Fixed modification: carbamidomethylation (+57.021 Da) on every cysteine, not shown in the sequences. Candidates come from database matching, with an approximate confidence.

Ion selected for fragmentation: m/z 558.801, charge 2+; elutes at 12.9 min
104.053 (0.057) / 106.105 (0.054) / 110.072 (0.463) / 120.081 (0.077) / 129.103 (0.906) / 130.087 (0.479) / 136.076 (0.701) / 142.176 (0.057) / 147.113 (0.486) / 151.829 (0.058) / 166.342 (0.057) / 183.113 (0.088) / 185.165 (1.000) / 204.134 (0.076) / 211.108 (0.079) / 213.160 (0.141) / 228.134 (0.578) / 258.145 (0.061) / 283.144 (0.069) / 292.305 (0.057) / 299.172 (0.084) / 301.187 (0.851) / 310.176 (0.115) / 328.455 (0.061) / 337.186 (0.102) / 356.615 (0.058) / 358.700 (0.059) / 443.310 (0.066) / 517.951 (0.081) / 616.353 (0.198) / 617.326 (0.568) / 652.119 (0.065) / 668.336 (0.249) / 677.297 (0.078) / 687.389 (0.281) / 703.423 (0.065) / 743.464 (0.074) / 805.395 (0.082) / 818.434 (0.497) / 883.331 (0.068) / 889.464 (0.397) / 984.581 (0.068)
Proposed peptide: LNAMANRAAGK, probability 0.99
Modifications: none | Bonds covered: 6 of 10 | Protein: Phosphatidylinositol-3-phosphate phosphatase MTMR7 (Mtmr7, Q9Z2C9) | Protein positions: 245-255 | Neutral mass: 1115.587 Da
Assignments:
104.053	immonium M
129.103	y1-H2O
130.087	y1-NH3
147.113	y1
204.134	y2
211.108	b2-NH3
228.134	b2
258.145	y3-NH3
299.172	b3
616.353	y6
687.389	y7
818.434	y8
889.464	y9

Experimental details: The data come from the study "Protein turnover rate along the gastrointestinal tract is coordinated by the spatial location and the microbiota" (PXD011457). The biological material was derived from Mus musculus. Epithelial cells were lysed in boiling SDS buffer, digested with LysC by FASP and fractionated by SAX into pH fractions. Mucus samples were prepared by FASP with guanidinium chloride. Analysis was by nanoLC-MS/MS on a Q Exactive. Recorded for this sample: fraction: SAX fraction pH 11. Ions fragmented via HCD.